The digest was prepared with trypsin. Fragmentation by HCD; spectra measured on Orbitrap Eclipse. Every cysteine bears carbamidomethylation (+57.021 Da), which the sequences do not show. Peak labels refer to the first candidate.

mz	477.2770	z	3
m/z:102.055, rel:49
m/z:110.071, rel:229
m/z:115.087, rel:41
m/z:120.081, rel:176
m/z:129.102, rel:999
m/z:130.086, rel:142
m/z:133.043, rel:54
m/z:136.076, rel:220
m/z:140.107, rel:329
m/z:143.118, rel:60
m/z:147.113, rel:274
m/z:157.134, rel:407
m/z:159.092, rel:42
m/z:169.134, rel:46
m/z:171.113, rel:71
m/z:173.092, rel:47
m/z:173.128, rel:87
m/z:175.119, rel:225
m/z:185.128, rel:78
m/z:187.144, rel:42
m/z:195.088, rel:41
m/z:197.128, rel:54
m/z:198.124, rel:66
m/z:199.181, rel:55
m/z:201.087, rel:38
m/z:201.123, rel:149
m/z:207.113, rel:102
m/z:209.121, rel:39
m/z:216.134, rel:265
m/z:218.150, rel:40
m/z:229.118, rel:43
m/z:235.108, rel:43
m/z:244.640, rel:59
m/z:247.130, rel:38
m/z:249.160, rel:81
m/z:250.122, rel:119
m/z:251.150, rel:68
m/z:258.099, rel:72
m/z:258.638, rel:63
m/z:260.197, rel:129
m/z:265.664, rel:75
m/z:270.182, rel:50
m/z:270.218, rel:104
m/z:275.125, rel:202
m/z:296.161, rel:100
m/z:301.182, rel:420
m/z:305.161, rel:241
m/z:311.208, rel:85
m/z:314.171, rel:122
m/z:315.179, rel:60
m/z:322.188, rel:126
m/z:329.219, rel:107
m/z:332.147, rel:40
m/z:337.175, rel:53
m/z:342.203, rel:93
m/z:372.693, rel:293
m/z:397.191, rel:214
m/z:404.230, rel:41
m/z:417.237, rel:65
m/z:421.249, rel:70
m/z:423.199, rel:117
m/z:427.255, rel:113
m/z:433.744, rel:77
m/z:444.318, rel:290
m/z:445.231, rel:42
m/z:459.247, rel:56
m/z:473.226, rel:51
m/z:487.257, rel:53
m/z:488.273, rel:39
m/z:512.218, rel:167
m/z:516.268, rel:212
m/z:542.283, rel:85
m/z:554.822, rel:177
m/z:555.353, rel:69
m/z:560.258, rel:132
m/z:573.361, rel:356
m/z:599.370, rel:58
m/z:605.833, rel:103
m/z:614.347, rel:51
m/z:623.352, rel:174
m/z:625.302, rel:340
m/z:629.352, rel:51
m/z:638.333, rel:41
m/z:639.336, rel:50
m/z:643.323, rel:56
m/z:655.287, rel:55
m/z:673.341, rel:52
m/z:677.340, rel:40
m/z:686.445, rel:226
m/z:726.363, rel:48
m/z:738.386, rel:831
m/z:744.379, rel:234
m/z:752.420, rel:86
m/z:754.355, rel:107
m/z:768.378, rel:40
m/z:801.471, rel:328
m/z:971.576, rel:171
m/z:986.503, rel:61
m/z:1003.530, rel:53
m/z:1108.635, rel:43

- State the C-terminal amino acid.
  Lysine, symbol K.

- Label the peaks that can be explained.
  y(1)+ +K (147.113), y(2)+ +I (260.197), y(3)+ +K[Propionyl] (444.318), y(4)+ +E (573.361), y(5)+ +L (686.445), y(6)+ +D (801.471), y(8)+ +GI (971.576), y(9)+ +H (1108.635), y(9)++ (554.822), y(10)++ +H (623.352), b(2)+ +AL (185.128), b(3)+ +H (322.188), b(4)+ +H (459.247), b(5)+ +G (516.268), b(5)++ (258.638), b(6)+ +I (629.352), b(6)++ (315.179), b(7)+ +D (744.379), b(7)++ (372.693), b(9)+ +LE (986.503), y(1)-H2O+ (129.102), y(1)-NH3+ (130.086), y(4)-H2O+ (555.353), y(10)-H2O++ (614.347), b(7)-H2O+ (726.363), a(2)+ (157.134), a(5)+ (488.273), int. HHG (332.147), int. IDL (342.203), int. HGID (423.199), int. LEK[Propionyl] (427.255), int. LHHG (445.231), int. DLEK[Propionyl] (542.283), imm. E (102.055), imm. H (110.071)

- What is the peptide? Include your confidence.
  1. ALHHGIDLEK[Propionyl]IK (0.90)